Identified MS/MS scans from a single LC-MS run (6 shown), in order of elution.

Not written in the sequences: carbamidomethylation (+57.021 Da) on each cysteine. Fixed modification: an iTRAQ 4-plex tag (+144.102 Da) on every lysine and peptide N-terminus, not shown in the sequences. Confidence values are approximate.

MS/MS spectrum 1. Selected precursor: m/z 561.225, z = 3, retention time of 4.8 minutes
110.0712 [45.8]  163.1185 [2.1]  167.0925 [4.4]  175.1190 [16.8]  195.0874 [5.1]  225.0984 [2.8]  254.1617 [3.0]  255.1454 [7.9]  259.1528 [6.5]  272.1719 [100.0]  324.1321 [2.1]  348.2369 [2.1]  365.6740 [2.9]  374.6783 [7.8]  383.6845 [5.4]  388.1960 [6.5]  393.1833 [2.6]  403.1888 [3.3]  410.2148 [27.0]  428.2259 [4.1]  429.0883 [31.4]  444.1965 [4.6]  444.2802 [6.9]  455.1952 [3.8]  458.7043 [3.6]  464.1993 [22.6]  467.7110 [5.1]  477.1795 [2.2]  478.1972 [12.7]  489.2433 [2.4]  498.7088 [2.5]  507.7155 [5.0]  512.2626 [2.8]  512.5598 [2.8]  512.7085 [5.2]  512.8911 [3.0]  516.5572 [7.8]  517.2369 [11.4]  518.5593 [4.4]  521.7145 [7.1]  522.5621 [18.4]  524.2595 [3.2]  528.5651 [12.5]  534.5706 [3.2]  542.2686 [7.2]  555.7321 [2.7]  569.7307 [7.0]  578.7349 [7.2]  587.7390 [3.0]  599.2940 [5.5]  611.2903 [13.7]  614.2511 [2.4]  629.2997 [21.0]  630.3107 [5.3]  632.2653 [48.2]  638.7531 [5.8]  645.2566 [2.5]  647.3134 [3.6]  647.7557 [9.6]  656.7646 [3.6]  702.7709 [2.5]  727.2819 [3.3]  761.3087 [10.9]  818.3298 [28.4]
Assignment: NEEDEGHSNSS[Phospho]PR
Confidence in the match: 95%
Annotated peaks: y1 = 175.1190 | y2 = 272.1719 | y6 = 727.2819 | b1 = 259.1528 | b2 = 388.1960 | b3 = 517.2369 | b4 = 632.2653 | b5 = 761.3087 | b6 = 818.3298 | b7^2+ = 478.1972 | b8^2+ = 521.7145 | b9^2+ = 578.7349 | y2-H2O = 254.1617 | y2-NH3 = 255.1454 | y4-H3PO4 = 428.2259 | y5-H3PO4 = 542.2686 | y6-H3PO4 = 629.2997 | y7-H3PO4^2+ = 383.6845 | b4-H2O = 614.2511 | b8-H2O^2+ = 512.7085 | b9-H2O^2+ = 569.7307 | b11-H3PO4^2+ = 656.7646 | a3 = 489.2433 | precursor-H3PO4^3+ = 528.5651 | internal GH-CO = 167.0925 | internal GH = 195.0874 | internal HS = 225.0984 | internal EGH = 324.1321 | H immonium = 110.0712

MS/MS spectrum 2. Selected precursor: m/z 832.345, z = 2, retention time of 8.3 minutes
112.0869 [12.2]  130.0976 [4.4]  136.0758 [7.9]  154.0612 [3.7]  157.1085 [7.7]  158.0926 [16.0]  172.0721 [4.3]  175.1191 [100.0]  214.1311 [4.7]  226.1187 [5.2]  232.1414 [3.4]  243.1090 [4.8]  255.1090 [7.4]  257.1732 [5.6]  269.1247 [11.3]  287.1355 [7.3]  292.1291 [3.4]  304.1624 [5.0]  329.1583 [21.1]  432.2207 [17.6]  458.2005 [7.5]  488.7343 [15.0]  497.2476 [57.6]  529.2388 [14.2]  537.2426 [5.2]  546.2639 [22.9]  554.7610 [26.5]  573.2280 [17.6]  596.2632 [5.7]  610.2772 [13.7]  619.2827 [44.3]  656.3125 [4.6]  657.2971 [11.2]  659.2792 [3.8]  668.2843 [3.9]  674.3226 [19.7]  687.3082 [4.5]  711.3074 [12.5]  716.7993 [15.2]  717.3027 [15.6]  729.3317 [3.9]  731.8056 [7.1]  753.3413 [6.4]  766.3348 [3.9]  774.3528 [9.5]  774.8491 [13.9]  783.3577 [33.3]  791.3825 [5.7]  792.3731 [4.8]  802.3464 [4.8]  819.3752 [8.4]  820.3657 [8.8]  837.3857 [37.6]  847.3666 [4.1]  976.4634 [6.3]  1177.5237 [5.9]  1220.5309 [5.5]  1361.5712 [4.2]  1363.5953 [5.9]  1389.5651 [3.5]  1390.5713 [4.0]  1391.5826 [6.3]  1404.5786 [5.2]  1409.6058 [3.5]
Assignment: S[Phospho]DEDRYQNGAER
Confidence in the match: 99%
Annotated peaks: y1 = 175.1191 | y2 = 304.1624 | y4 = 432.2207 | y5 = 546.2639 | y6 = 674.3226 | y7 = 837.3857 | y8^2+ = 497.2476 | y9^2+ = 554.7610 | y10^2+ = 619.2827 | y1-H2O = 157.1085 | y1-NH3 = 158.0926 | y2-NH3 = 287.1355 | y5-NH3 = 529.2388 | y6-H2O = 656.3125 | y6-NH3 = 657.2971 | y7-H2O = 819.3752 | y7-NH3 = 820.3657 | y8-NH3 = 976.4634 | y8-NH3^2+ = 488.7343 | y10-NH3 = 1220.5309 | y10-H2O^2+ = 610.2772 | y11-NH3^2+ = 668.2843 | b2-H3PO4 = 329.1583 | b3-H3PO4 = 458.2005 | b4-H3PO4 = 573.2280 | b5-H3PO4 = 729.3317 | b9-H3PO4^2+ = 596.2632 | precursor-H3PO4^2+ = 783.3577 | internal NG = 172.0721 | internal QN = 243.1090 | internal YQ = 292.1291 | R-NH3 immonium = 112.0869 | Y immonium = 136.0758

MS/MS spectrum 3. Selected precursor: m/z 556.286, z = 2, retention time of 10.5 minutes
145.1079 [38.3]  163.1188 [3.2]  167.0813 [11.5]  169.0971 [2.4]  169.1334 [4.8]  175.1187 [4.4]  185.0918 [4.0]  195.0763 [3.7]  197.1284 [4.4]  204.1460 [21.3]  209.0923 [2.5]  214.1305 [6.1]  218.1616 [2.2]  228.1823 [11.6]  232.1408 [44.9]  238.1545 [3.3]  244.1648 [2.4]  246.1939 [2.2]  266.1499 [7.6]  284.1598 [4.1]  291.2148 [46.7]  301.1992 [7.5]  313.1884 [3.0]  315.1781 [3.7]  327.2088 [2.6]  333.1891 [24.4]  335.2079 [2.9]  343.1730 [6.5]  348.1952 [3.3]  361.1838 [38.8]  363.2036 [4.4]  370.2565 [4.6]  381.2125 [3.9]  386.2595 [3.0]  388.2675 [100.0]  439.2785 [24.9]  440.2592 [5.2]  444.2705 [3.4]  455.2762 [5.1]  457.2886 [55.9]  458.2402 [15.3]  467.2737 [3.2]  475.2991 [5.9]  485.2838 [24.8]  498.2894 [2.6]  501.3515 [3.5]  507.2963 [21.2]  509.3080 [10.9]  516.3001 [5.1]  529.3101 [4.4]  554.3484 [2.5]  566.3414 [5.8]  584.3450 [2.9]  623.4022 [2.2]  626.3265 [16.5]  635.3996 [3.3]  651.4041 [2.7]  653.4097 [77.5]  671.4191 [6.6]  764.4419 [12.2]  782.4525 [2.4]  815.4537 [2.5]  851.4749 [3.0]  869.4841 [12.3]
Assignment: SEPVS[Phospho]PK
Confidence in the match: 99%
Annotated peaks: y1 = 291.2148 | y2 = 388.2675 | b1 = 232.1408 | b2 = 361.1838 | b3 = 458.2402 | y2-H2O = 370.2565 | y3-H3PO4 = 457.2886 | y5-H3PO4 = 653.4097 | y5-H3PO4^2+ = 327.2088 | y6-H3PO4 = 782.4525 | b2-H2O = 343.1730 | b5-H3PO4 = 626.3265 | a1 = 204.1460 | a2 = 333.1891 | precursor-H3PO4^2+ = 507.2963 | internal PV-CO = 169.1334 | internal PV = 197.1284 | whole tag = 145.1079

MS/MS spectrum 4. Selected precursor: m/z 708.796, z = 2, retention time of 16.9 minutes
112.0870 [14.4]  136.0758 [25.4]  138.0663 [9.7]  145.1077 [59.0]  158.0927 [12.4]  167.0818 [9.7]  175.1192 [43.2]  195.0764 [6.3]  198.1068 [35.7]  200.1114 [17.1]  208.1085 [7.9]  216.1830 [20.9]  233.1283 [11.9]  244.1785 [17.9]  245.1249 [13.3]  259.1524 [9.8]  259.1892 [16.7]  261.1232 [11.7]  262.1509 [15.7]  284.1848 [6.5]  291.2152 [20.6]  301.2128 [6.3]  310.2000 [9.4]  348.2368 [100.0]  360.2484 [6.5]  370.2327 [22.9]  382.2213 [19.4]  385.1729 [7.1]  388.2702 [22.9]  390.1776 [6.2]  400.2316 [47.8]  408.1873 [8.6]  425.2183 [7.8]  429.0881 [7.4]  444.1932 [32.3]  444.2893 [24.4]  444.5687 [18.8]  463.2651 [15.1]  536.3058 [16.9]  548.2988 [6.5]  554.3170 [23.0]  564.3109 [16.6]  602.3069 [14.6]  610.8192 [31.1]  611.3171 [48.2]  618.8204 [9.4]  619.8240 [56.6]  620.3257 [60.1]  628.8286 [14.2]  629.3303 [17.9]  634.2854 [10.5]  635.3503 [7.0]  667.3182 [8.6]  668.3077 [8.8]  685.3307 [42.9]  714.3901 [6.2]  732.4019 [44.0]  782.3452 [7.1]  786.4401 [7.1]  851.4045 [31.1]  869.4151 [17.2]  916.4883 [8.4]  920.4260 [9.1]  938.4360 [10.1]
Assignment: RS[Phospho]PS[Phospho]PYYSR
Confidence in the match: 99%
Annotated peaks: y1 = 175.1192 | y2 = 262.1509 | y3 = 425.2183 | y5 = 685.3307 | b1 = 301.2128 | y1-NH3 = 158.0927 | y2-NH3 = 245.1249 | y3-NH3 = 408.1873 | y5-H2O = 667.3182 | y5-NH3 = 668.3077 | y7-H3PO4 = 851.4045 | b2-H3PO4 = 370.2327 | b4-H3PO4 = 634.2854 | R-NH3 immonium = 112.0870 | Y immonium = 136.0758 | whole tag = 145.1077

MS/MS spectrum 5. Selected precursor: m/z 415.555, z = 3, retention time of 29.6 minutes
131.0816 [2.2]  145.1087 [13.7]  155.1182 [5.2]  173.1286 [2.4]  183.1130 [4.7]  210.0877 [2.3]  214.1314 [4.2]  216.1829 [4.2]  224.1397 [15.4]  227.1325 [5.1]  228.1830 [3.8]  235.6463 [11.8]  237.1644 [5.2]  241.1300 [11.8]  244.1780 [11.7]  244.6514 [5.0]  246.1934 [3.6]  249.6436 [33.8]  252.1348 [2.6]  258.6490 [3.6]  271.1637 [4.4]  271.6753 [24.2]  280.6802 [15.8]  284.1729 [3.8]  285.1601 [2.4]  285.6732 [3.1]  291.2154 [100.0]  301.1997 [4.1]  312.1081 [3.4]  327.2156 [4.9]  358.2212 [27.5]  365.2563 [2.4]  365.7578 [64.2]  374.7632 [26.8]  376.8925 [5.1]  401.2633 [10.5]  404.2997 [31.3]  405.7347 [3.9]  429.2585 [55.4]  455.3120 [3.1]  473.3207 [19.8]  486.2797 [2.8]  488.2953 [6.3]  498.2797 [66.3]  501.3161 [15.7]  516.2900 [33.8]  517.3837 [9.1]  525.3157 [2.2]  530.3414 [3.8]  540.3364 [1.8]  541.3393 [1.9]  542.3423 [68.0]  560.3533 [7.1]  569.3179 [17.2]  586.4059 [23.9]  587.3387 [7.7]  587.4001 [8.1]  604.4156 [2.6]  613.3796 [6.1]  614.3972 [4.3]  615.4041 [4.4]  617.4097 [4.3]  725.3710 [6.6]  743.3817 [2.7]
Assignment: VNASASS[Phospho]LK
Confidence in the match: 95%
Annotated peaks: y1 = 291.2154 | y2 = 404.2997 | b1 = 244.1780 | b2 = 358.2212 | b3 = 429.2585 | b4 = 516.2900 | y3-H3PO4 = 473.3207 | y3-H3PO4^2+ = 237.1644 | y4-H3PO4 = 560.3533 | y4-H3PO4^2+ = 280.6802 | b4-H2O = 498.2797 | b5-H2O = 569.3179 | b7-H3PO4 = 743.3817 | a1 = 216.1829 | a3 = 401.2633 | a4 = 488.2953 | whole tag = 145.1087

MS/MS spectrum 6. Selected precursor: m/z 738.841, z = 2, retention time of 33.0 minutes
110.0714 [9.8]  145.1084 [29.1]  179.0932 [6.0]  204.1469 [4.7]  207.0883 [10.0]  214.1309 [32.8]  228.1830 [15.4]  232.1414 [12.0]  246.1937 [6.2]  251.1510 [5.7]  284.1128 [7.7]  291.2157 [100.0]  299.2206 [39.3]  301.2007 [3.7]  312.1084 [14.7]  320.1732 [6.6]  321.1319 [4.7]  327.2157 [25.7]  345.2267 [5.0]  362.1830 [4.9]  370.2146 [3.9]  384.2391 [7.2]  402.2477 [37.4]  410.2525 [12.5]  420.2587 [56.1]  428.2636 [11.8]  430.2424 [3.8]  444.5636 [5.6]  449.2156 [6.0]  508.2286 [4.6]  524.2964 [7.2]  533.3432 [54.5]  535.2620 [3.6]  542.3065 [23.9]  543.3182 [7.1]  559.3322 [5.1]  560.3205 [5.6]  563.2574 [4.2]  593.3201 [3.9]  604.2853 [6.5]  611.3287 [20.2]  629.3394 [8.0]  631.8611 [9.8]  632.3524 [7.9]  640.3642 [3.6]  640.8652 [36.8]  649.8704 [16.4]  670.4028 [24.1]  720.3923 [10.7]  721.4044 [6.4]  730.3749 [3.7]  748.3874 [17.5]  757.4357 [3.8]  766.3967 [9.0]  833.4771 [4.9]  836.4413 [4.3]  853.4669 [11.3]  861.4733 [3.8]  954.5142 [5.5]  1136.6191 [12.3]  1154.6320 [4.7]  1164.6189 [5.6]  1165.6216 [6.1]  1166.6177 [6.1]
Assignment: S[Phospho]LTNS[Phospho]HLEK
Confidence in the match: 95%
Annotated peaks: y1 = 291.2157 | y2 = 420.2587 | y3 = 533.3432 | y4 = 670.4028 | b1 = 312.1084 | y2-H2O = 402.2477 | y5-H3PO4^2+ = 370.2146 | y6-H3PO4 = 853.4669 | y7-H3PO4 = 954.5142 | b2-H3PO4 = 327.2157 | b3-H3PO4 = 428.2636 | b3-H2O = 508.2286 | b4-H3PO4 = 542.3065 | a1 = 284.1128 | internal HL = 251.1510 | H immonium = 110.0714 | whole tag = 145.1084

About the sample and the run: The material is from Homo sapiens. Enzyme: trypsin. The experiment used LTQ Orbitrap Velos as its mass spectrometer.